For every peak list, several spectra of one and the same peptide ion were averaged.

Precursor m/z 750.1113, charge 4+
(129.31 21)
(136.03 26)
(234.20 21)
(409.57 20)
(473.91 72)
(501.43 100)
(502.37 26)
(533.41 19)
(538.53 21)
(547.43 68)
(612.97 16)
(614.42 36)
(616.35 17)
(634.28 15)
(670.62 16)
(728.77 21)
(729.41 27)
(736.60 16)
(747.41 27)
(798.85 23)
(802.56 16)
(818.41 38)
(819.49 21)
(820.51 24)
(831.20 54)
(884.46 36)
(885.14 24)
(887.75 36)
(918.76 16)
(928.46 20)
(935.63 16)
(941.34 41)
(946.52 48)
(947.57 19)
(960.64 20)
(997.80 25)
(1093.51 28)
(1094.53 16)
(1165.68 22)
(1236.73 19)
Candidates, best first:
- EHHDDLAQFMLGM[+15.9949]GYATEALHLPGISK	secure, 98%
Matched intensity: 73% | Backbone bonds with an ion: 16 of 26 | Order taken from the database: E1-D5, G14-Y15, T17-E18, A19-H21, P23-G24, S26-K27
Explained peaks:
- 136.03: immonium Y
- 234.20: y(2)
- 473.91: b(8)(2+)
- 501.43: y(5)
- 502.37: y(5) 13C
- 547.43: b(9)(2+)
- 612.97: b(10)(2+)
- 614.42: y(6)
- 616.35: b(5)-18
- 634.28: b(5)
- 728.77: y(14)(2+)
- 747.41: b(6)
- 802.56: y(15)(2+)
- 818.41: b(7)
- 819.49: b(7) 13C
- 831.20: y(16)(2+)
- 884.46: b(24)(3+)
- 887.75: y(17)(2+)
- 928.46: b(8)-18
- 935.63: y(9)
- 946.52: b(8)
- 947.57: b(8) 13C
- 1093.51: b(9)
- 1094.53: b(9) 13C
- 1165.68: y(11)
- 1236.73: y(12)

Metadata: The sample was sourced from Zea mays. Which fragmentation method? HCD. Expect fragment mass errors of up to 0.5 m/z.